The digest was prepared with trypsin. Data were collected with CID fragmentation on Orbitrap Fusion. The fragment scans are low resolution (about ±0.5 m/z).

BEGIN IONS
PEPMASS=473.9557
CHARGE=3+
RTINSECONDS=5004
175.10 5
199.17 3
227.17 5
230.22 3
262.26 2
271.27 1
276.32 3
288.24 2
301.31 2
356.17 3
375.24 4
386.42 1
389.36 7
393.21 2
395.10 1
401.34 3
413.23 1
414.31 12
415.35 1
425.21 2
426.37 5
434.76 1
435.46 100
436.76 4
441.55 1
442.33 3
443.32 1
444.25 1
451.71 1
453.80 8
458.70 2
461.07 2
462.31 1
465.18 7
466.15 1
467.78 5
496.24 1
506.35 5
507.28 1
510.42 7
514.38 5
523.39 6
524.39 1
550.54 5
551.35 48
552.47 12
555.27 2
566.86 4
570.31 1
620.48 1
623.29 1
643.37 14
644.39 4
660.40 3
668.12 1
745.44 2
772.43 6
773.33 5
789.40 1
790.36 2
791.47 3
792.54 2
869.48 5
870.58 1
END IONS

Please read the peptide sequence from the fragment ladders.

From precursor m/z 473.9557 and charge 3+, the neutral mass comes to 1418.845 Da.

y series, read from the C-terminus, starting from water plus a proton (19.018):
y1 175.10: +156.08 = R
y3 401.34: +226.24 = a gap that may be E + P, or L/I + L/I (this step gives no order)
y4 514.38: +113.04 = L/I
y5 643.37: +128.99 = E
y6 772.43: +129.06 = E
y7 869.48: +97.05 = P
Last y -> MH+ (whole peptide): 550.37 = a gap of unknown composition

b ions, from the N-terminus, starting at a proton (1.007):
b2 414.31: +413.30 = a gap that may be A + L/I, or P + S, after taking off the terminal +229.16 (this step gives no order)
b3 551.35: +137.04 = H

Combined: {413.30}HPEEL{226.24}R. These steps give only the mass of each gap. L is written for L/I.

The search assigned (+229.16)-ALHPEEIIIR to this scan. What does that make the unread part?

413.30 Da is (+229.16)-AL, whose residues add up to 413.284.
226.24 Da is II, whose residues add up to 226.168.
Calculated mass 1418.845 Da; observed 1418.845 Da.

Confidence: confident
Marked peaks: 175.10 is y1, 401.34 is y3, 514.38 is y4, 643.37 is y5, 772.43 is y6, 869.48 is y7, 435.46 is y7(2+), 414.31 is b2, 551.35 is b3, 389.36 is b5(2+), 453.80 is b6(2+), 510.42 is b7(2+), 566.86 is b8(2+), 523.39 is a3, 415.35 is b2 13C, 552.47 is b3 13C, 644.39 is y5 13C, 870.58 is y7 13C